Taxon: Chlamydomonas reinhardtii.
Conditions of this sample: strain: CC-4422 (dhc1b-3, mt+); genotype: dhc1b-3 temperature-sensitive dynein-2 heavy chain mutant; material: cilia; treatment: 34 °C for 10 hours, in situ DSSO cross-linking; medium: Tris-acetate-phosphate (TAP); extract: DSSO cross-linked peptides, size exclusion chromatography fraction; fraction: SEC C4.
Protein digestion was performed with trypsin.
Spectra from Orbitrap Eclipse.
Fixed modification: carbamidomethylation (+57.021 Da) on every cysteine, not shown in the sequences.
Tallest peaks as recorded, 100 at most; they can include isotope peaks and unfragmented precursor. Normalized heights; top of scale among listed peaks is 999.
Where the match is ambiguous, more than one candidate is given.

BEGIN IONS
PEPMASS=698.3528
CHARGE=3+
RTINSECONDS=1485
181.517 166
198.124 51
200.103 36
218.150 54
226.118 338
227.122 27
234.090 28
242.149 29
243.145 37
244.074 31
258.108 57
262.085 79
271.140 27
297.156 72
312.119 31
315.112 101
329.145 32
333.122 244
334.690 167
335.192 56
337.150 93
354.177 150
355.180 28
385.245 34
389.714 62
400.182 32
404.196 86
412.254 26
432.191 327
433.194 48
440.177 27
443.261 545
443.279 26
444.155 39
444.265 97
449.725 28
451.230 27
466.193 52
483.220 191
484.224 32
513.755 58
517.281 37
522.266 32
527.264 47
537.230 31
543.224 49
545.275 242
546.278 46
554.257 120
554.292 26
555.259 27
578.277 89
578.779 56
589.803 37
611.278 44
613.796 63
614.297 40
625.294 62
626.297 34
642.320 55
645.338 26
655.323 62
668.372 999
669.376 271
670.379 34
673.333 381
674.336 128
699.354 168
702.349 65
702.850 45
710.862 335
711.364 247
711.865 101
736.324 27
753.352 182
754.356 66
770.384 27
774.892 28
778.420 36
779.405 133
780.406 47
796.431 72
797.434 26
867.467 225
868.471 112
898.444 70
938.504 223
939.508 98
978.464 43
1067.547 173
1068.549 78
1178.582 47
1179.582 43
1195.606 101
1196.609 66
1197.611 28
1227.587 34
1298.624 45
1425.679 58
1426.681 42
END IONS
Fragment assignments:
218.150 y2
443.261 y4
668.372 y6
334.690 y6 2+
796.431 y7
867.467 y8
938.504 y9
1067.547 y10
1195.606 y11
710.862 y13 2+
774.892 y14 2+
262.085 b2
333.122 b3
432.191 b4
545.275 b5
673.333 b6
770.384 b7
898.444 b8
1425.679 b13
554.292 y5-NH3
779.405 y7-NH3
1178.582 y11-NH3
702.349 y13-NH3 2+
244.074 b2-H2O
315.112 b3-H2O
527.264 b5-H2O
655.323 b6-H2O
753.352 b7-NH3
234.090 a2
404.196 a4
517.281 a5
645.338 a6
198.124 internal QP-CO
200.103 internal AQ
226.118 internal QP
242.149 internal LQ
258.108 internal QE
271.140 internal AAQ
297.156 internal AQP
329.145 internal QEA
354.177 internal QPQ
385.245 internal TAVL
400.182 internal QEAA
412.254 internal AVLQ
451.230 internal QPQP
483.220 internal PQQE
522.266 internal PQPQA
554.257 internal PQQEA
625.294 internal PQQEAA
227.122 internal QP isotope
335.192 y6 2+ isotope
355.180 internal QPQ isotope
433.194 b4 isotope
444.265 y4 isotope
484.224 internal PQQE isotope
546.278 b5 isotope
555.259 internal PQQEA isotope
626.297 internal PQQEAA isotope
669.376 y6 isotope
670.379 y6 2nd isotope
674.336 b6 isotope
702.850 y13-NH3 2+ isotope
711.364 y13 2+ isotope
711.865 y13 2+ 2nd isotope
754.356 b7-NH3 isotope
780.406 y7-NH3 isotope
797.434 y7 isotope
868.471 y8 isotope
939.508 y9 isotope
1068.549 y10 isotope
1179.582 y11-NH3 isotope
1196.609 y11 isotope
1197.611 y11 2nd isotope
1426.681 b13 isotope
Assignment: CTAVLQPQQEAAQPQPQAK, very strong, 99%
Theoretical neutral mass: 2092.0371 Da
Precursor mass error: -0.3 ppm
Intensity explained: 85%
Source protein: NACHT domain-containing protein (CHLRE_17g723450v5, A0A2K3CQG1)
Protein positions: 1047-1065
Stretches of unproven order: C1-T2, P14-Q15, P16-Q17, A18-K19